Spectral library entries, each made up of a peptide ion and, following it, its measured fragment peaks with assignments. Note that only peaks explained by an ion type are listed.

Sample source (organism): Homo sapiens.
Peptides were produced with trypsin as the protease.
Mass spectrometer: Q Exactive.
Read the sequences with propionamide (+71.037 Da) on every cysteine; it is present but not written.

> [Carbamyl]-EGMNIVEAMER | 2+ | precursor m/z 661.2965
72.081	16	imm. V
84.045	12	imm. E-18
86.097	76	imm. L/I
87.056	9	imm. N
102.055	45	imm. E
104.053	60	imm. M
112.087	2	imm. R-17
145.061	48	a1
161.074	6	int GM-28
173.055	71	b1
175.119	34	y1
185.164	4	int IV-28
189.069	11	int GM
200.139	17	int NI-28
201.123	4	int VE-28
213.159	4	int IV
228.134	9	int NI
229.117	3	int VE
230.077	100	b2
246.090	17	int MN
261.089	2	int ME
287.137	5	y2-17
300.154	4	int VEA
303.112	29	int GMN
304.161	10	y2
333.121	4	a3
343.106	6	b3-18
361.117	19	b3
416.195	5	int GMNI
418.174	4	y3-17
435.201	14	y3
458.131	3	b4-17
475.160	17	b4
489.214	3	y4-17
506.238	42	y4
571.219	4	b5-17
588.242	17	b5
617.269	7	y5-18
635.281	59	y5
734.348	84	y6
847.430	14	y7
961.473	12	y8
Probability: 90%

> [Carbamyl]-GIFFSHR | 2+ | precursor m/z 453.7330
86.097	100	imm. L/I
101.035	1	b1
110.072	5	imm. H
112.087	1	imm. R-17
120.081	50	imm. F
175.119	15	y1
186.123	8	a2
214.118	16	b2
233.164	4	int IF-28
261.161	2	int IF
273.644	2	y4(2+)
295.149	2	y2-17
312.178	3	y2
338.173	1	y5-18(2+)
382.182	1	y3-17
399.210	21	y3
546.278	29	y4
693.346	32	y5
Probability: 85%

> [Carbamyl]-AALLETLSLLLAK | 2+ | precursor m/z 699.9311
74.061	3	imm. T
84.045	3	imm. E-18
84.081	6	imm. K-17
86.097	100	imm. L/I
87.056	5	a1
102.055	6	imm. E
115.050	17	b1
129.102	13	y1-18
130.086	6	y1-17
147.112	13	y1
157.133	3	int AL-28
185.129	3	int AL
186.087	75	b2
199.180	9	int LL-28
200.140	2	y2-18
201.124	8	y2-17
218.150	14	y2
225.125	2	int LE-18
227.175	8	int LL
243.133	5	int LE
271.177	26	a3
299.171	59	b3
314.207	2	y3-17
331.233	12	y3
412.254	19	b4
444.317	7	y4
557.402	3	y5
644.433	7	y6
757.514	3	y7
Probability: 90%

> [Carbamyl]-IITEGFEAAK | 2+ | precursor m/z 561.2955
74.061	4	imm. T
84.081	6	imm. K-17
86.097	100	imm. L/I
102.055	4	imm. E
115.087	2	int AA-28
120.081	14	imm. F
129.102	65	a1
130.086	4	y1-17
143.082	1	int AA
147.113	8	y1
157.097	49	b1
187.144	3	int IT-28
197.129	3	int IT-18
201.124	1	y2-17
203.102	4	int TE-28
205.097	2	int GF
213.087	1	int TE-18
215.139	3	int IT
218.149	4	y2
231.097	2	int TE
242.186	2	a2
270.181	9	b2
289.187	8	y3
334.140	3	int EGF
353.217	4	b3-18
371.228	2	b3
405.176	1	int GFEA
418.228	3	y4
565.296	2	y5
622.319	17	y6
751.361	5	y7
852.407	12	y8
Probability: 90%